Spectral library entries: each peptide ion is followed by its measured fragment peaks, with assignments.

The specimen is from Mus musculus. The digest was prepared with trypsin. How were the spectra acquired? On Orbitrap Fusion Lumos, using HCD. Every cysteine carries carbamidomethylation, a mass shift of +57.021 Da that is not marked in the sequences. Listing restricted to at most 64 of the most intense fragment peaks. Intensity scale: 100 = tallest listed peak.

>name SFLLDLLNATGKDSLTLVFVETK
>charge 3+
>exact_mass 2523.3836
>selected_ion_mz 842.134
#1 (1722.925, 5) [y16]
#2 (1608.880, 5) [y15]
#3 (1589.862, 3)
#4 (1554.862, 3)
#5 (1537.845, 11) [y14]
#6 (1475.773, 7) [b14]
#7 (1457.766, 5) [b14-H2O]
#8 (1436.798, 12) [y13]
#9 (1379.775, 3) [y12]
#10 (1342.721, 3)
#11 (1251.681, 16) [y11]
#12 (1145.647, 50) [y21++]
#13 (1136.650, 15) [y10]
#14 (1100.593, 4)
#15 (1089.105, 73) [y20++]
#16 (1080.101, 7) [y20-H2O++]
#17 (1049.623, 8) [y9]
#18 (1032.564, 70) [y19++]
#19 (1023.559, 8) [y19-H2O++]
#20 (987.552, 5) [b9]
#21 (975.051, 25) [y18++]
#22 (936.540, 36) [y8]
#23 (918.510, 32) [y17++]
#24 (915.514, 5)
#25 (909.505, 4) [y17-H2O++]
#26 (861.966, 26) [y16++]
#27 (853.459, 5) [y16-NH3++]
#28 (852.960, 3) [y16-H2O++]
#29 (835.491, 21) [y7]
#30 (804.945, 8) [y15++]
#31 (802.468, 5) [b7]
#32 (787.396, 4)
#33 (769.427, 8) [y14++]
#34 (722.407, 37) [y6]
#35 (719.403, 6) [y13++ M+1]
#36 (718.903, 5) [y13++]
#37 (689.386, 11) [b6]
#38 (671.376, 7) [b6-H2O]
#39 (623.340, 44) [y5]
#40 (576.303, 12) [b5]
#41 (558.292, 9) [b5-H2O]
#42 (527.282, 5)
#43 (476.271, 18) [y4]
#44 (461.276, 9) [b4]
#45 (455.286, 5) [int. LLDL]
#46 (445.208, 3)
#47 (433.281, 3) [a4]
#48 (427.291, 4) [int. LTLV]
#49 (377.203, 15) [y3]
#50 (359.192, 10) [y3-H2O]
#51 (348.191, 59) [b3]
#52 (342.202, 20) [int. LLD]
#53 (303.170, 6) [y5-H2O++]
#54 (261.160, 3) [int. FL]
#55 (248.160, 19) [y2]
#56 (247.144, 3) [int. VF]
#57 (235.107, 89) [b2]
#58 (229.118, 5) [int. LD]
#59 (227.175, 6) [int. LL]
#60 (207.113, 100) [a2]
#61 (199.180, 7) [int. LL-CO]
#62 (187.144, 3)
#63 (186.124, 3) [int. GK]
#64 (173.549, 12)
Probability: 99%

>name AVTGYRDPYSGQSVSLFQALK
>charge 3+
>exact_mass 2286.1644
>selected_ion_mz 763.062
#1 (1365.620, 7) [b13-H2O M+1]
#2 (1364.619, 6) [b13-H2O]
#3 (1295.595, 9) [b12]
#4 (1264.688, 10) [y12]
#5 (1177.651, 12) [y11]
#6 (1167.538, 20) [b11]
#7 (1125.495, 12)
#8 (1110.517, 22) [b10]
#9 (1092.509, 6) [b10-H2O]
#10 (1059.036, 66) [y19++]
#11 (1050.531, 19) [y19-NH3++]
#12 (1050.034, 7) [y19-H2O++]
#13 (1023.489, 38) [b9]
#14 (1014.463, 9)
#15 (1008.512, 21) [y18++]
#16 (1005.503, 6)
#17 (1004.515, 10)
#18 (992.578, 60) [y9]
#19 (945.493, 16)
#20 (940.415, 6)
#21 (905.545, 37) [y8]
#22 (890.950, 11)
#23 (853.384, 8)
#24 (851.434, 6)
#25 (834.409, 16)
#26 (826.901, 6)
#27 (806.477, 100) [y7]
#28 (765.878, 15)
#29 (759.140, 20)
#30 (758.893, 26)
#31 (758.640, 17)
#32 (758.391, 15)
#33 (754.139, 7)
#34 (743.369, 5)
#35 (719.444, 16) [y6]
#36 (715.358, 8)
#37 (709.625, 10)
#38 (709.372, 19)
#39 (709.121, 7)
#40 (691.821, 6) [b13++]
#41 (682.815, 12) [b13-H2O++]
#42 (674.314, 5)
#43 (648.347, 8) [b6]
#44 (616.296, 6)
#45 (606.361, 33) [y5]
#46 (597.760, 7)
#47 (563.251, 7)
#48 (547.288, 5)
#49 (498.249, 7)
#50 (459.293, 12) [y4]
#51 (347.170, 5) [int. FQA]
#52 (342.140, 5)
#53 (331.234, 15) [y3]
#54 (276.134, 6) [int. FQ]
#55 (273.119, 10) [int. SGQ]
#56 (272.160, 7) [b3]
#57 (200.103, 5) [int. QA]
#58 (198.087, 8)
#59 (186.087, 6) [int. GQ]
#60 (173.554, 21)
#61 (173.544, 27)
#62 (173.129, 9)
#63 (171.113, 27) [b2]
#64 (159.113, 7)
Probability: 99%

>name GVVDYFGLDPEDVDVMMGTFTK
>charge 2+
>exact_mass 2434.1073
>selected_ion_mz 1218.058
#1 (1901.861, 8) [y17]
#2 (1754.799, 29) [y16]
#3 (1697.779, 6) [y15]
#4 (1684.280, 69)
#5 (1683.766, 12)
#6 (1675.267, 6)
#7 (1618.574, 5)
#8 (1584.691, 37) [y14]
#9 (1582.739, 11)
#10 (1499.451, 5)
#11 (1469.662, 72) [y13]
#12 (1463.311, 5)
#13 (1429.162, 17)
#14 (1428.655, 8)
#15 (1418.177, 7)
#16 (1409.657, 5)
#17 (1346.662, 5)
#18 (1328.122, 10)
#19 (1317.121, 6)
#20 (1309.622, 5)
#21 (1243.577, 5) [y11]
#22 (1222.589, 4)
#23 (1124.503, 5)
#24 (1029.477, 5) [y9]
#25 (972.439, 6)
#26 (914.448, 5) [y8]
#27 (815.376, 10) [y7]
#28 (752.354, 5)
#29 (735.309, 9)
#30 (684.337, 5) [y6]
#31 (681.325, 7) [b6]
#32 (603.347, 8)
#33 (596.269, 6)
#34 (585.266, 6)
#35 (582.256, 7)
#36 (567.255, 5)
#37 (554.258, 5)
#38 (553.299, 6) [y5]
#39 (488.318, 5)
#40 (484.219, 6)
#41 (483.186, 6) [int. DYFG]
#42 (469.443, 4)
#43 (383.267, 4)
#44 (371.192, 9) [b4]
#45 (360.350, 5)
#46 (357.176, 4)
#47 (341.220, 6)
#48 (339.164, 4)
#49 (327.430, 4)
#50 (306.444, 4)
#51 (270.181, 6)
#52 (243.809, 4)
#53 (230.982, 3)
#54 (230.639, 4)
#55 (228.034, 3)
#56 (213.116, 4)
#57 (204.086, 17)
#58 (186.076, 9)
#59 (175.119, 5)
#60 (173.555, 19)
#61 (173.546, 100)
#62 (168.065, 4)
#63 (167.058, 3)
#64 (159.091, 9)
Probability: 99%

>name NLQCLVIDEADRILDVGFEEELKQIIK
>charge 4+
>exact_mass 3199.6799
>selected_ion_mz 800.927
#1 (1334.734, 11) [y23-NH3++]
#2 (1333.733, 10) [y11]
#3 (1286.696, 15) [y22++]
#4 (1237.659, 37) [y21++ M+1]
#5 (1237.157, 14) [y21++]
#6 (1180.620, 18) [y20++]
#7 (1140.582, 12)
#8 (1130.647, 9) [y9 M+1]
#9 (1129.649, 9) [y9]
#10 (1123.611, 11)
#11 (1041.522, 10)
#12 (1032.881, 15)
#13 (1027.879, 7)
#14 (1000.603, 13) [y8]
#15 (991.857, 15) [y25+++]
#16 (986.188, 38)
#17 (985.851, 14)
#18 (964.493, 7)
#19 (949.172, 37) [y24+++]
#20 (944.498, 9)
#21 (937.490, 6)
#22 (895.829, 18) [y23+++]
#23 (893.446, 6)
#24 (858.467, 61) [y22+++ M+1]
#25 (858.132, 31) [y22+++]
#26 (830.953, 6)
#27 (825.110, 33) [y21+++]
#28 (797.175, 6)
#29 (787.417, 14) [y20+++]
#30 (775.163, 10)
#31 (774.917, 7)
#32 (771.884, 6)
#33 (749.407, 9)
#34 (744.898, 7)
#35 (742.517, 7) [y6]
#36 (740.145, 14)
#37 (739.892, 29)
#38 (739.641, 13)
#39 (717.406, 13) [y12++ M+1]
#40 (716.906, 13) [y12++]
#41 (667.873, 6)
#42 (639.351, 6)
#43 (630.310, 6)
#44 (516.223, 6) [b4]
#45 (501.340, 6) [y4]
#46 (484.223, 7)
#47 (402.180, 11) [int. LQC]
#48 (385.155, 11)
#49 (373.190, 7) [int. CLV]
#50 (356.193, 21) [b3]
#51 (339.165, 9) [b3-NH3]
#52 (289.096, 6) [int. QC]
#53 (274.122, 15) [int. CL]
#54 (272.070, 7)
#55 (260.197, 7) [y2]
#56 (246.127, 13) [int. CL-CO]
#57 (242.186, 8) [y2-H2O]
#58 (242.150, 7) [int. LQ]
#59 (228.134, 24) [b2]
#60 (200.139, 75) [a2]
#61 (185.165, 6)
#62 (183.113, 13)
#63 (173.551, 100)
#64 (173.542, 18)
Probability: 99%